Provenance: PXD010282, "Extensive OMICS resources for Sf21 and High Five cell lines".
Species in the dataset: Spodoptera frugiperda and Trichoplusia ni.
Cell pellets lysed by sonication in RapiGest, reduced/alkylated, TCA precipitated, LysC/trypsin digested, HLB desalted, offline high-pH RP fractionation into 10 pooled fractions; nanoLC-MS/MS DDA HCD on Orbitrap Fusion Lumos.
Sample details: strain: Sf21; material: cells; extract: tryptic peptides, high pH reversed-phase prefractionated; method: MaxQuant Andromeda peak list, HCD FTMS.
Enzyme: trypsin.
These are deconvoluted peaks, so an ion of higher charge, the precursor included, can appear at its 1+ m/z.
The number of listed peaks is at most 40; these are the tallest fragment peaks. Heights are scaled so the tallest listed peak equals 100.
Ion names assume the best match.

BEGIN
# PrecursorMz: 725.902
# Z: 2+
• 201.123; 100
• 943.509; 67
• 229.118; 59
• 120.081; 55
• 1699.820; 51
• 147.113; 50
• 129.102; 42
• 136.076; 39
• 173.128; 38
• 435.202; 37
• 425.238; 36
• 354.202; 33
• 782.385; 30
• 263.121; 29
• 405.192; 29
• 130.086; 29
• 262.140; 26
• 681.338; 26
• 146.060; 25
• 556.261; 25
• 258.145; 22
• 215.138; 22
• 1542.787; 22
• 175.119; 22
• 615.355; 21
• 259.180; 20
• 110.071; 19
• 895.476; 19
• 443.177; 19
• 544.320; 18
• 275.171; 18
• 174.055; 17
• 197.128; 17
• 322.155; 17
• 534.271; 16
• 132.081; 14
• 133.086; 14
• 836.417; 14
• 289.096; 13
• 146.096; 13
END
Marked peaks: 120.081 = F immonium | 129.102 = y1-H2O | 130.086 = y1-NH3 | 147.113 = y1 | 197.128 = LT-H2O internal | 201.123 = a2 | 215.138 = LT internal | 229.118 = b2 | 258.145 = y2-NH3 | 275.171 = y2 | 289.096 = C(cam)Q internal | 425.238 = b4-H2O | 435.202 = y3 | 534.271 = y4 | 681.338 = y5 | 782.385 = y6 | 895.476 = y7
ID: DILTLLTFVC(cam)QK [0.99]
PTMs: carbamidomethylation on C10; Share of listed intensity explained: 50%